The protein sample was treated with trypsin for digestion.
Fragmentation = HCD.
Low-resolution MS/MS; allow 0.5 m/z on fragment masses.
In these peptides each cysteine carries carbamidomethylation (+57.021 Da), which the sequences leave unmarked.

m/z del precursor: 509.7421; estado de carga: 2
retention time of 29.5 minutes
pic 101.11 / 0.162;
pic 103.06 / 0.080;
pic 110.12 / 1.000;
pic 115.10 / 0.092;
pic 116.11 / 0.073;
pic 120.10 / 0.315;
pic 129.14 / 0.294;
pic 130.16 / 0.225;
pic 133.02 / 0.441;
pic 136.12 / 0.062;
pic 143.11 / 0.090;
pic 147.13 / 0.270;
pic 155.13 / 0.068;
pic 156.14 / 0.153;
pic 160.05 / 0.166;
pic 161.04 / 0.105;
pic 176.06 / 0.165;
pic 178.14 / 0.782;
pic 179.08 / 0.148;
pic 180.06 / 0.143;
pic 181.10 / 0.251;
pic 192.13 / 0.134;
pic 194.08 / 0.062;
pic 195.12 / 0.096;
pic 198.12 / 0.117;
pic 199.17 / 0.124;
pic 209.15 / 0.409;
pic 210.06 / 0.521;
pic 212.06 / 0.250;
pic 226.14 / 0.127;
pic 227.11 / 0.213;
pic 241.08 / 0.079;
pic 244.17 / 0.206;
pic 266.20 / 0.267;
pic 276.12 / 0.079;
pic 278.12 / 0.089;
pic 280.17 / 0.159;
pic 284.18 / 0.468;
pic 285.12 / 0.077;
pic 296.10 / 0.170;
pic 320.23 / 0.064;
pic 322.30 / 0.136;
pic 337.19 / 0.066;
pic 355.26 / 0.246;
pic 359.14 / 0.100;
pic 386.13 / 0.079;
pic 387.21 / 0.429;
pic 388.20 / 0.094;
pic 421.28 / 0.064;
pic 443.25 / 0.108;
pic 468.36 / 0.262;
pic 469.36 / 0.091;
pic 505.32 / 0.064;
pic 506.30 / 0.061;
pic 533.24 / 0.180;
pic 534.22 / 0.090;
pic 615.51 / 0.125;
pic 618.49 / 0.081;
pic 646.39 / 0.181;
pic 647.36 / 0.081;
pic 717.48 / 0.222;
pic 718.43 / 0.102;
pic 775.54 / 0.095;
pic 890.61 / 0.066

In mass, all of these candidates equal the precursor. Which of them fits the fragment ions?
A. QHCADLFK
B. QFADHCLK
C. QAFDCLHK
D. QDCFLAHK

D, that is, QDCFLAHK.

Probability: 0.99
Peaks accounted for: 110.12 -> imm(H), 284.18 -> y2, 387.21 -> b3-NH3, 120.10 -> imm(F), 129.14 -> y1-H2O, 147.13 -> y1, 266.20 -> y2-H2O, 468.36 -> y4, 355.26 -> y3, 227.11 -> b2-NH3, 244.17 -> b2, 646.39 -> b5-H2O, 533.24 -> b4-H2O, 101.11 -> a1, 226.14 -> b2-H2O, 615.51 -> y5, 775.54 -> y6, 388.20 -> b3-NH3 isotope, 469.36 -> y4 isotope, 647.36 -> b5-H2O isotope, 386.13 -> b3-H2O, 890.61 -> y7, 337.19 -> y3-H2O